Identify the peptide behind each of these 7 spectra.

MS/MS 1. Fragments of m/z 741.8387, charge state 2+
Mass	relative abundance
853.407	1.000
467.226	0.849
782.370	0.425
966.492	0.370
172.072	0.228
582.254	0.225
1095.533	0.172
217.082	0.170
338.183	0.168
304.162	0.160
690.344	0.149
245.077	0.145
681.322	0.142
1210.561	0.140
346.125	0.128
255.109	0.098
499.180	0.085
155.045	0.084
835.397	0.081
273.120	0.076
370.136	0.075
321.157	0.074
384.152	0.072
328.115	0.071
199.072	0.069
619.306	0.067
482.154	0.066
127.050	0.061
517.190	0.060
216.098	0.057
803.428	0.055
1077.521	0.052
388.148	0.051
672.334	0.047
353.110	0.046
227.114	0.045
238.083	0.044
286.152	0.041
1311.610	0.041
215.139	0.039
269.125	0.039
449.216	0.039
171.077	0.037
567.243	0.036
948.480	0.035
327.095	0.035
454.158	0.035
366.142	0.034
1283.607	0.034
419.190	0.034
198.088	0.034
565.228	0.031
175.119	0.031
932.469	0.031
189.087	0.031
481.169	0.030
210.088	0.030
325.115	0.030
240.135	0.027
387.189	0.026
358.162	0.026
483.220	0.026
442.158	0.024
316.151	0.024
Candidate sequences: {"GNTDEIATVDERY": "very high"}
Modifications: none | Chemical formula: C61H95N17O26 | Precursor mass error: -0.4 ppm | Measured neutral mass: 1481.663 Da
Explained peaks: 853.407 (y7) | 467.226 (y3) | 782.370 (y6) | 966.492 (y8) | 172.072 (b2) | 582.254 (y4) | 1095.533 (y9) | 217.082 (int TD) | 338.183 (y2) | 245.077 (int DE) | 681.322 (y5) | 1210.561 (y10) | 346.125 (int TDE) | 255.109 (b3-H2O) | 499.180 (b5-H2O) | 155.045 (b2-NH3) | 835.397 (y7-H2O) | 273.120 (b3) | 370.136 (b4-H2O) | 321.157 (y2-NH3) | 328.115 (int TDE-H2O) | 199.072 (int TD-H2O) | 517.190 (b5) | 216.098 (int NT) | 1077.521 (y9-H2O) | 388.148 (b4) | 286.152 (int ER) | 1311.610 (y11) | 449.216 (y3-H2O) | 948.480 (y8-H2O) | 198.088 (int NT-H2O) | 565.228 (y4-NH3) | 189.087 (int TD-CO) | 387.189 (int ATVD) | 358.162 (int DEI) | 316.151 (int TVD)

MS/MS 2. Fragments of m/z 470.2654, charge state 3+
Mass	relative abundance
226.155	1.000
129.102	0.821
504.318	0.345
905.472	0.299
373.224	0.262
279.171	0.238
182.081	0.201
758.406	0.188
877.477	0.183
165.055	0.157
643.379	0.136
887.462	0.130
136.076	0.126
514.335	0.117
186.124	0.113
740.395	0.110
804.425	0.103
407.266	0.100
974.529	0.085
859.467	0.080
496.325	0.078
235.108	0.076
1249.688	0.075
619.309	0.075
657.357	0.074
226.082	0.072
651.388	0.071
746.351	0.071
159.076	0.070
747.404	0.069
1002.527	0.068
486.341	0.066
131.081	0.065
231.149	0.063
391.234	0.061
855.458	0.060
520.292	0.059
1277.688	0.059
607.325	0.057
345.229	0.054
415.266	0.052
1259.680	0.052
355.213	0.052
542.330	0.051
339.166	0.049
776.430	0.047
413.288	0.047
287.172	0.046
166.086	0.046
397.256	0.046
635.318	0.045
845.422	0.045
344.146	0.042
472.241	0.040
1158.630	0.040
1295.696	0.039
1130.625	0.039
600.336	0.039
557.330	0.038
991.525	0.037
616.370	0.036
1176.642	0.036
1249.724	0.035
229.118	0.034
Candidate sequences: {"TGKKVEDFPKFL": "very high"}
Modifications: none | Chemical formula: C67H105N15O18 | Precursor mass error: -1.3 ppm | Measured neutral mass: 1407.774 Da
Explained peaks: 504.318 (y4) | 905.472 (b8) | 373.224 (int FPK) | 279.171 (y2) | 758.406 (b7) | 877.477 (a8) | 643.379 (b6) | 887.462 (b8-H2O) | 514.335 (b5) | 740.395 (b7-H2O) | 407.266 (y3) | 974.529 (a9) | 496.325 (b5-H2O) | 1249.688 (a11) | 651.388 (y5) | 159.076 (b2) | 1002.527 (b9) | 486.341 (a5) | 131.081 (a2) | 520.292 (int FPKF) | 1277.688 (b11) | 415.266 (b4) | 1259.680 (b11-H2O) | 413.288 (int GKKV) | 287.172 (b3) | 397.256 (b4-H2O) | 344.146 (int VED) | 472.241 (int KVED) | 1130.625 (b10)

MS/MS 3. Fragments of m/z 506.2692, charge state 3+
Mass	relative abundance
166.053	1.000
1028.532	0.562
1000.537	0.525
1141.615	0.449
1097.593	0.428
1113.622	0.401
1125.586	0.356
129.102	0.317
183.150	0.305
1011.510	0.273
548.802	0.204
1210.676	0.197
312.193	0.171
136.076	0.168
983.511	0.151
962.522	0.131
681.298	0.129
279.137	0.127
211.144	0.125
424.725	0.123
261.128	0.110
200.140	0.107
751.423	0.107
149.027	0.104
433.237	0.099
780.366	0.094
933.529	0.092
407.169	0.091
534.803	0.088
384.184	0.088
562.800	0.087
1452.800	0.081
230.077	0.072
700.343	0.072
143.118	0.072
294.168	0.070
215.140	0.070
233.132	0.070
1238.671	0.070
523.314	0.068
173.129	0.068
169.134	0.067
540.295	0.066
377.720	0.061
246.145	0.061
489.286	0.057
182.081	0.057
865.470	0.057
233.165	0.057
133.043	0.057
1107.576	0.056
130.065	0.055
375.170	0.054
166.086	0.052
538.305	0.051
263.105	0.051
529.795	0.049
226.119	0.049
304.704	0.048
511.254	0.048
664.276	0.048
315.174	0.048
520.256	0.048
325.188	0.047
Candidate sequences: {"HRTKIDNYIPIM[Oxidation]": "very high"}
Modifications: oxidation on M12 | Chemical formula: C67H109N19O19S | Precursor mass error: -0.7 ppm | Measured neutral mass: 1515.786 Da
Explained peaks: 166.053 (y1) | 1028.532 (b8) | 1000.537 (a8) | 1141.615 (b9) | 1113.622 (a9) | 1011.510 (b8-NH3) | 1210.676 (a10) | 312.193 (y3-CH4SO) | 136.076 (immonium Y) | 279.137 (y2) | 424.725 (b7-NH3(2+)) | 261.128 (y2-H2O) | 751.423 (b6) | 433.237 (b7(2+)) | 562.800 (b9-NH3(2+)) | 294.168 (b2) | 215.140 (y2-CH4SO) | 1238.671 (b10) | 523.314 (b4) | 865.470 (b7)

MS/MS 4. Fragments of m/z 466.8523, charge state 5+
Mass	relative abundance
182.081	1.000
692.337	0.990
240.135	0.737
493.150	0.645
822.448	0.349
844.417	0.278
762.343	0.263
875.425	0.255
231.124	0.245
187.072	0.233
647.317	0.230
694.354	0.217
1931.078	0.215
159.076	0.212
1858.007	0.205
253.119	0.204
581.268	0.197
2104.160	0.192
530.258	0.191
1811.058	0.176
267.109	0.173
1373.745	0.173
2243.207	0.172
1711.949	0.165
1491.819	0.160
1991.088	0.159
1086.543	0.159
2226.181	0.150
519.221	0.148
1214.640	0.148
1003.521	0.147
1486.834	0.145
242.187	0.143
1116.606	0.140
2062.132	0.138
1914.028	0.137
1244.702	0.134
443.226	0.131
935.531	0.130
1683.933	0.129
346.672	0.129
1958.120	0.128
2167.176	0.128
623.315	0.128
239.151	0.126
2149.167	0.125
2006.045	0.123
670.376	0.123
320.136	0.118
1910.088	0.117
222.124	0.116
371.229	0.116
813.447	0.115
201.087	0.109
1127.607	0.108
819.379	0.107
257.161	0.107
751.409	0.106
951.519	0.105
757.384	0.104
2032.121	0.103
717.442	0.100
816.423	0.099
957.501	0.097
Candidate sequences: {"SGEKQKGEIEKIKIDKHEAY": "very high"}
Modifications: none | Chemical formula: C102H168N28O34 | Precursor mass error: -1.1 ppm | Measured neutral mass: 2329.225 Da
Explained peaks: 182.081 (y1) | 844.417 (b8) | 762.343 (y6) | 875.425 (y7) | 647.317 (y5) | 1931.078 (b17-H2O) | 253.119 (y2) | 530.258 (b5) | 1373.745 (y11) | 2243.207 (y19) | 1086.543 (b10) | 2226.181 (y19-NH3) | 519.221 (y4) | 1214.640 (b11) | 1003.521 (y8) | 1486.834 (y12) | 1116.606 (y9) | 1244.702 (y10) | 443.226 (int GEKQ) | 1683.933 (b15) | 2149.167 (b19) | 371.229 (int IEK) | 816.423 (a8) | 957.501 (b9)

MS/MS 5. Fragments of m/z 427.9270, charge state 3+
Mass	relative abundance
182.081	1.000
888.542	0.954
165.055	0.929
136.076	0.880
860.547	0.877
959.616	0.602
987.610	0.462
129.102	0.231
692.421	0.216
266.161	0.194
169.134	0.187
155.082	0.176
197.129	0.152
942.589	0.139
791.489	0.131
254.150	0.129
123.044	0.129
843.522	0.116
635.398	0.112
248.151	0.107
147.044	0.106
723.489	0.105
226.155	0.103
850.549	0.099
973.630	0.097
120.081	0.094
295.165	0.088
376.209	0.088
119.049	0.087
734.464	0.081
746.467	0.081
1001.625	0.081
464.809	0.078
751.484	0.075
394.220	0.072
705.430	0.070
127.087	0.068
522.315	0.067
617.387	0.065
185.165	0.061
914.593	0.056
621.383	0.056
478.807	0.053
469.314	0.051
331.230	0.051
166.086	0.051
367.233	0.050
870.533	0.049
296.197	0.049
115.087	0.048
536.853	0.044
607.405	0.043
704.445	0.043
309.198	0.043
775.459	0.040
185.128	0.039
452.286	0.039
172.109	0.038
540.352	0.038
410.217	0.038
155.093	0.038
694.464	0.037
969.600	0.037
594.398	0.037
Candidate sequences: {"HKQKLGPVVIY": "very high"}
Modifications: none | Chemical formula: C61H100N16O14 | Precursor mass error: -1.0 ppm | Measured neutral mass: 1280.759 Da
Explained peaks: 182.081 (y1) | 888.542 (b8) | 136.076 (immonium Y) | 860.547 (a8) | 959.616 (a9) | 987.610 (b9) | 692.421 (b6) | 266.161 (b2) | 169.134 (int PV-CO) | 155.082 (int GP) | 197.129 (int PV) | 254.150 (int GPV) | 635.398 (b5) | 248.151 (b2-H2O) | 295.165 (y2) | 376.209 (b3-H2O) | 394.220 (b3) | 127.087 (int GP-CO) | 522.315 (b4) | 617.387 (b5-H2O) | 367.233 (int LGPV) | 870.533 (b8-H2O) | 296.197 (int PVV) | 607.405 (a5) | 309.198 (b5-H2O(2+)) | 969.600 (b9-H2O)

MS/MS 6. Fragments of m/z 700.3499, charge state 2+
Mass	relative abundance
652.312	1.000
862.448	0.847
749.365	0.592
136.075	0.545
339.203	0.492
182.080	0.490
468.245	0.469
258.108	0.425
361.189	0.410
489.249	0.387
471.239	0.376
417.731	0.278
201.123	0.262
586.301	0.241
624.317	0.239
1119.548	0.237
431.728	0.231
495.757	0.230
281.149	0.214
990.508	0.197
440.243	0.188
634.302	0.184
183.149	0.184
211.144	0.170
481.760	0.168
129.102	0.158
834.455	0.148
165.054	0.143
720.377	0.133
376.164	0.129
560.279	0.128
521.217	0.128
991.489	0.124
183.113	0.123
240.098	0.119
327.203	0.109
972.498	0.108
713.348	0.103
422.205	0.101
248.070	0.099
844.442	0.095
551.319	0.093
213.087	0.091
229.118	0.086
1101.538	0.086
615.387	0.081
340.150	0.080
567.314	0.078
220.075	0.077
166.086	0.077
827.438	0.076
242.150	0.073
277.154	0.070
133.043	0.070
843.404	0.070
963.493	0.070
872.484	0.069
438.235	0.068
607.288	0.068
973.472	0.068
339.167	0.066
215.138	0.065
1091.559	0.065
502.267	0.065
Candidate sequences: {"C[Carbamidomethyl]SKLYPLQEVY": "very high"}
Modifications: carbamidomethylation on C1 | Chemical formula: C64H98N14O19S | Precursor mass error: -0.1 ppm | Measured neutral mass: 1398.685 Da
Explained peaks: 652.312 (b5) | 862.448 (b7) | 749.365 (b6) | 136.075 (immonium Y) | 339.203 (int PLQ) | 182.080 (y1) | 468.245 (int PLQE) | 258.108 (int QE) | 489.249 (b4) | 471.239 (b4-H2O) | 201.123 (int EV-CO) | 624.317 (a5) | 1119.548 (b9) | 431.728 (b7(2+)) | 495.757 (b8(2+)) | 281.149 (y2) | 990.508 (b8) | 634.302 (b5-H2O) | 183.149 (int PL-CO) | 211.144 (int PL) | 834.455 (a7) | 376.164 (b3) | 560.279 (b9(2+)) | 240.098 (int QE-H2O) | 972.498 (b8-H2O) | 248.070 (b2) | 844.442 (b7-H2O) | 229.118 (int EV) | 1101.538 (b9-H2O) | 567.314 (int PLQEV) | 220.075 (a2) | 242.150 (int LQ) | 277.154 (int LY) | 133.043 (a1) | 973.472 (b8-NH3) | 1091.559 (a9) | 502.267 (int YPLQ)

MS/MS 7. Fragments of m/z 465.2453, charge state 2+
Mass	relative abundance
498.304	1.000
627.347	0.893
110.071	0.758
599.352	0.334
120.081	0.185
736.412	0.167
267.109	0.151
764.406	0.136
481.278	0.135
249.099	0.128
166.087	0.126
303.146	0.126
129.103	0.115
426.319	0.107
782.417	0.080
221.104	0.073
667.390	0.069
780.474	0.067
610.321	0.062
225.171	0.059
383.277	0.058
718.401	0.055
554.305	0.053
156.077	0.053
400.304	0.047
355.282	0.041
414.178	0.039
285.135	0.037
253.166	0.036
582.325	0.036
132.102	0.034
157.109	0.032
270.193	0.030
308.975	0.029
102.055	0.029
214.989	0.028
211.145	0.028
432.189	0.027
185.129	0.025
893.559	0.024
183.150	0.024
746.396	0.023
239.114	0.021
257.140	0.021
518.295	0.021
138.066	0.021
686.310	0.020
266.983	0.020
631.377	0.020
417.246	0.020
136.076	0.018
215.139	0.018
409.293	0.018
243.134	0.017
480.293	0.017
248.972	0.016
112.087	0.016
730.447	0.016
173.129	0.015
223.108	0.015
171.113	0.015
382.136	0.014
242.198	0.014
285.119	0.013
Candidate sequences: {"RLIDEHF": "very high"}
Modifications: none | Chemical formula: C42H64N12O12 | Precursor mass error: -0.7 ppm | Measured neutral mass: 928.476 Da
Explained peaks: 498.304 (b4) | 627.347 (b5) | 110.071 (immonium H) | 599.352 (a5) | 120.081 (immonium F) | 736.412 (a6) | 267.109 (int EH) | 764.406 (b6) | 481.278 (b4-NH3) | 249.099 (int EH-H2O) | 166.087 (y1) | 303.146 (y2) | 610.321 (b5-NH3) | 383.277 (b3) | 355.282 (a3) | 414.178 (y3-H2O) | 285.135 (y2-H2O) | 253.166 (b2-NH3) | 270.193 (b2) | 102.055 (immonium E) | 432.189 (y3) | 746.396 (b6-H2O) | 239.114 (int EH-CO) | 480.293 (b4-H2O) | 112.087 (immonium R-NH3) | 382.136 (int DEH) | 242.198 (a2)

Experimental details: The sample was sourced from Caenorhabditis elegans. The study asks whether the disordered C-terminal domain of the synaptonemal complex protein SYP-4 carries phosphorylation sites that regulate meiotic crossovers in C. elegans. HA-tagged SYP-4 was immunoprecipitated from meiotic nuclei of synchronised young adults (three biological replicates; two trypsin-digested, one chymotrypsin-digested) and analysed for phosphosites. There are no treatment or genotype comparisons. Protease for the digest: chymotrypsin.